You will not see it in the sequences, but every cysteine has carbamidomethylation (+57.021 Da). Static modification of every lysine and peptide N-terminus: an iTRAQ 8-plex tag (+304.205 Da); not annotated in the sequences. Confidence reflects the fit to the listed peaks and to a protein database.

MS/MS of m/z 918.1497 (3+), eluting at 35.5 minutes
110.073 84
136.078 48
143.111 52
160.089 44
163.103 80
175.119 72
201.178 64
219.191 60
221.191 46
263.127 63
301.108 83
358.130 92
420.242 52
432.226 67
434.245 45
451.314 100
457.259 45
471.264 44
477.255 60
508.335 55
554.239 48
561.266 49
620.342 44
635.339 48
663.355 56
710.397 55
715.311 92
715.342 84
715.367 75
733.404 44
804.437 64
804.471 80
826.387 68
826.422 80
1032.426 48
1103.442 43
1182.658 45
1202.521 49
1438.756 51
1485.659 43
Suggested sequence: DGWYPPGHGDVFPSLLN[Deamidated]SGK
Confidence in the match: toss-up
Other possibilities: DGWYPPGHGDVFPSLLNSGK via the M+1 peak, long shot
A deamidated peptide is hard to tell from a heavier isotope of the unmodified one.
Neutral mass: 2751.427 Da
What each peak is, taking the likeliest candidate:
y1: 451.314
immonium H: 110.073
b4: 826.387
b2: 477.255
y4: 710.397
y2: 508.335
b1: 420.242
immonium Y: 136.078
a3: 635.339

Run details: The sample originates from Arachis hypogaea. Conditions of this sample: run type: fraction series; material: shell; extract: high-pH reversed-phase peptide fraction; itraq channels: mixed treatment conditions. The proteins underwent trypsin digestion. Recorded on TripleTOF 5600.